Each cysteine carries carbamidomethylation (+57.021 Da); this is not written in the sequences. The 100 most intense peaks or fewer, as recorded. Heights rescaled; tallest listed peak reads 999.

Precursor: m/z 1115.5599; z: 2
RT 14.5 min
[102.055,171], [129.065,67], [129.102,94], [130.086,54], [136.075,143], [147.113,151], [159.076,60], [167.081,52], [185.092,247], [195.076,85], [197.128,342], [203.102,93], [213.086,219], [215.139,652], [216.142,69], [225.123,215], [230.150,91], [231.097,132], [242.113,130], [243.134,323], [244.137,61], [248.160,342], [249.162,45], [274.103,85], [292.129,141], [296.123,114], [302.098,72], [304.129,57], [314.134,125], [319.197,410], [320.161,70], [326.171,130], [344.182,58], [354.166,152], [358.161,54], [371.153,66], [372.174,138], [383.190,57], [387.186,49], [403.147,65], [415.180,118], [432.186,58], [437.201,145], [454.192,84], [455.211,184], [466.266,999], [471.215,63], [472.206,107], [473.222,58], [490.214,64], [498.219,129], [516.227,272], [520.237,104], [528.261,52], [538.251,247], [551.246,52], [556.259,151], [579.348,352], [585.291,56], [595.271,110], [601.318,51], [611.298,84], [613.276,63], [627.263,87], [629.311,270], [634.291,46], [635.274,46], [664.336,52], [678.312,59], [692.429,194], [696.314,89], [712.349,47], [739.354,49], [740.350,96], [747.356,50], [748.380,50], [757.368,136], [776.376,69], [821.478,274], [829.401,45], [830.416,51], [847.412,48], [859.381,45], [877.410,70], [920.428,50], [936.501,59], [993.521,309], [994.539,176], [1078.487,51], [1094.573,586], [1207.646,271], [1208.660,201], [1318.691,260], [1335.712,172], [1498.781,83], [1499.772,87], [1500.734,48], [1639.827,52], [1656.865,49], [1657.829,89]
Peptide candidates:
* EIETTGTYQLTGDELIFATK (very strong)
Modifications: none
Formula: C99H156N22O36
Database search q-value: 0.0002
Neutral mass: 2229.105 Da
Peak annotations: 466.266 -> y4, 215.139 -> a2, 1094.573 -> y10, 319.197 -> y3, 579.348 -> y5, 248.160 -> y2, 243.134 -> b2, 993.521 -> y9, 821.478 -> y7, 1207.646 -> y11, 1318.691 -> y12-NH3, 185.092 -> internal TT-H2O, 213.086 -> internal ET-H2O, 225.123 -> b2-H2O, 1208.660 -> y11 M+1, 692.429 -> y6, 455.211 -> b4-H2O, 1335.712 -> y12, 102.055 -> a1, 354.166 -> b3-H2O, 147.113 -> y1, 556.259 -> b5-H2O, 136.075 -> Imm-Y, 292.129 -> internal YQ, 372.174 -> b3, 231.097 -> internal ET, 415.180 -> internal GDEL, 129.102 -> y1-H2O, 203.102 -> internal TT, 230.150 -> y2-H2O, 1499.772 -> y13 M+1, 274.103 -> internal TGD, 1498.781 -> y13, 302.098 -> internal GDE, 320.161 -> internal FAT, 216.142 -> a2 M+1, 403.147 -> internal TGDE, 613.276 -> b6-H2O, 244.137 -> b2 M+1, 159.076 -> internal TG, 936.501 -> y8, 473.222 -> b4, 344.182 -> a3, 130.086 -> y1-NH3, 358.161 -> internal DEL, 1639.827 -> y15-NH3, 1656.865 -> y15, 387.186 -> internal LTGD, 249.162 -> y2 M+1

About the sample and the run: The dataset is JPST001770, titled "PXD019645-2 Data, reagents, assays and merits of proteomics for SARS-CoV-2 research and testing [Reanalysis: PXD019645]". Enzymatic digestion was performed using trypsin. Instrument: Orbitrap Fusion Lumos.